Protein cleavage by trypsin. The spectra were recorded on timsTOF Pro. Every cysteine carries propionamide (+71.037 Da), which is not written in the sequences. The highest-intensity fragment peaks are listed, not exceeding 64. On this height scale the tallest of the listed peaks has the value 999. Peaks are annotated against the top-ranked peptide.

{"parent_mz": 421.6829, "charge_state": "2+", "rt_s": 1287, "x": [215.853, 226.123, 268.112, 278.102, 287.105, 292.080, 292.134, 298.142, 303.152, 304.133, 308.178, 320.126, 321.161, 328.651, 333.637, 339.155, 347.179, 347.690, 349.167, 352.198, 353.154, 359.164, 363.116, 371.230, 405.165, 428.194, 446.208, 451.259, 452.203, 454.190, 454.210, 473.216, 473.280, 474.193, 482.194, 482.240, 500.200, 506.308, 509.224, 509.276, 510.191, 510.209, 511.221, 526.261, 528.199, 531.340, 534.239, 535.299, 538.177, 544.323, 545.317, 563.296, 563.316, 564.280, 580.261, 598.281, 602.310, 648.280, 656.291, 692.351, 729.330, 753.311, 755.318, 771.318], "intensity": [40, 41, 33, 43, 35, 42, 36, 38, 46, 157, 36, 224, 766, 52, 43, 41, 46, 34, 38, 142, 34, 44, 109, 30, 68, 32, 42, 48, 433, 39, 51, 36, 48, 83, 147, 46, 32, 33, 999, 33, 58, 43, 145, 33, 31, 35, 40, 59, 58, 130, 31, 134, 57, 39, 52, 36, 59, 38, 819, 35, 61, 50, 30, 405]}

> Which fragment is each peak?
321.161 = y2+ +CK | 452.203 = y3+ +M | 509.224 = y4+ +G | 656.291 = y5+ +F | 328.651 = y5++ | 771.318 = y6+ +D | 303.152 = y2-H2O+ | 304.133 = y2-NH3+ | 753.311 = y6-H2O+ | 320.126 = internal DFG | 363.116 = internal GMC

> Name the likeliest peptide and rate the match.
ADFGMCK [near certain]

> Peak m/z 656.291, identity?
The peak at m/z 656.291 belongs to y5+, i.e. the last 5 residues (FGMCK), charge 1+.

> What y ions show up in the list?
y2, y3, y4, y5 and y6.